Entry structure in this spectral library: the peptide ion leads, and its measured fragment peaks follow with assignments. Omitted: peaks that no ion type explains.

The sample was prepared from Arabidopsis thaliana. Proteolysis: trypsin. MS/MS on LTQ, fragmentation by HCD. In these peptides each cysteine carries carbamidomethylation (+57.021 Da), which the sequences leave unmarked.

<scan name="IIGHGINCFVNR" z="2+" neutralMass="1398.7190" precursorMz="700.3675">
<mz_array>1173.559 979.475 922.460 809.371 691.363 643.827 587.283 558.771 478.280 421.254 393.259 252.108 199.180 175.119 133.044 120.081 110.071</mz_array>
<intensity_array>41 100 21 39 27 22 67 66 17 19 31 17 68 62 23 32 66</intensity_array>
<ion>"y10" "y8" "y7" "y6" "parent-H2O++" "y11++" "y10++" "y9++" "b5" "b4" "a4" "internal GHG" "a2" "y1" "imm. C(cam)" "imm. F" "imm. H"</ion>
</scan>
Confidence: 0.99

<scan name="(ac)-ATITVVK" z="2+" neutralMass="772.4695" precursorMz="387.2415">
<mz_array>660.428 559.381 446.296 411.223 378.236 345.248 321.712 316.185 310.175 300.190 298.176 246.180 215.138 215.102 147.112 130.086 129.102 114.055</mz_array>
<intensity_array>22 25 100 21 26 11 8 10 16 8 8 54 22 13 75 38 53 29</intensity_array>
<ion>"y6" "y5" "y4" "b4-H2O" "parent-H2O++" "y3" "y6-H2O++" "internal TIT" "b3-H2O" "a3" "internal TIT-H2O" "y2" "y4-NH3++" "b2" "y1" "y1-NH3" "y1-H2O" "b1"</ion>
</scan>
Confidence: 0.99